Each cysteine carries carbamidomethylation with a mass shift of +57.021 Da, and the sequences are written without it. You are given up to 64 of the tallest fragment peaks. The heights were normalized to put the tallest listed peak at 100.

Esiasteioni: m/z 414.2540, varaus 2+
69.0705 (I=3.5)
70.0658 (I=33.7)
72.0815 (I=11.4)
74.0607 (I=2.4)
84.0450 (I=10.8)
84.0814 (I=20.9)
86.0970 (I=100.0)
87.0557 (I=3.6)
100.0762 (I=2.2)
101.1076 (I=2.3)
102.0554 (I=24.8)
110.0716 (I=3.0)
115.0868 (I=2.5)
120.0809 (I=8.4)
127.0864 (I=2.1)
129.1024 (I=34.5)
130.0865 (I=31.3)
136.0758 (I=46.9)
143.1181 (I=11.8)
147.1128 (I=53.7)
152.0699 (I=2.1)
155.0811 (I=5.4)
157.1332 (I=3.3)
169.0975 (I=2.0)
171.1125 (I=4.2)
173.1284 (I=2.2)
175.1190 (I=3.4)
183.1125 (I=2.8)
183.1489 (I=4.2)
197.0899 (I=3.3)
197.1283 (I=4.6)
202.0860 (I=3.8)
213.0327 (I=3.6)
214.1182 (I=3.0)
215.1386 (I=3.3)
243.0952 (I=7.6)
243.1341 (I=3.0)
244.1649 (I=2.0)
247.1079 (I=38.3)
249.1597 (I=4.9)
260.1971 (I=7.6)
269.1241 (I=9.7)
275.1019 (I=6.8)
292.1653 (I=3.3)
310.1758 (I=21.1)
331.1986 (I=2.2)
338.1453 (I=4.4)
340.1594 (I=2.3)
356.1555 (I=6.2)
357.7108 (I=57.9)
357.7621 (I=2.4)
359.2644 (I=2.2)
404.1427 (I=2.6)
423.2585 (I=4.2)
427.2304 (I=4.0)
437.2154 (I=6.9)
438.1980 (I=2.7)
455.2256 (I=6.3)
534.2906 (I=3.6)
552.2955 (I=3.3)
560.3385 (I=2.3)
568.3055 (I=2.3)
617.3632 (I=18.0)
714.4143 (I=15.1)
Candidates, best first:
1) IPGNSVLK [99%]
Chemical formula: C37H66N10O11
Mass error: +2.6 ppm
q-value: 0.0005
Source protein: peptidylprolyl isomerase (fkb-1, Q20107)
Organism: Caenorhabditis elegans
Neutral mass: 826.493 Da
Order not shown by the fragments: N4-S5
Interpreted peaks:
  86.0970 imm. L/I
  357.7108 y7^2
  147.1128 y1
  129.1024 y1-H2O
  70.0658 imm. P
  130.0865 y1-NH3
  84.0814 imm. K-NH3
  617.3632 y6
  714.4143 y7
  72.0815 imm. V
  269.1241 int(PGN)
  260.1971 y2
  455.2256 int(PGNSV)
  356.1555 int(PGNS)
  155.0811 int(PG)
  183.1489 a2
  87.0557 imm. N
  215.1386 y4-NH3^2
  560.3385 y5
  101.1076 imm. K
  568.3055 b6
  359.2644 y3
  127.0864 int(PG-CO)

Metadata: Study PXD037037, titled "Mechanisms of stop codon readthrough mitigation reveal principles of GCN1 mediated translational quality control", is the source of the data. The study's record names Caenorhabditis elegans and Homo sapiens. Worm lysates were used for GFP-Trap or UV-crosslinked biotinylated-probe mRNA pull-down. Bound proteins were digested on-bead with the iST kit (trypsin) and measured label-free on a Q Exactive HF. Cleavage enzyme: trypsin. Acquisition: HCD on Q Exactive HF.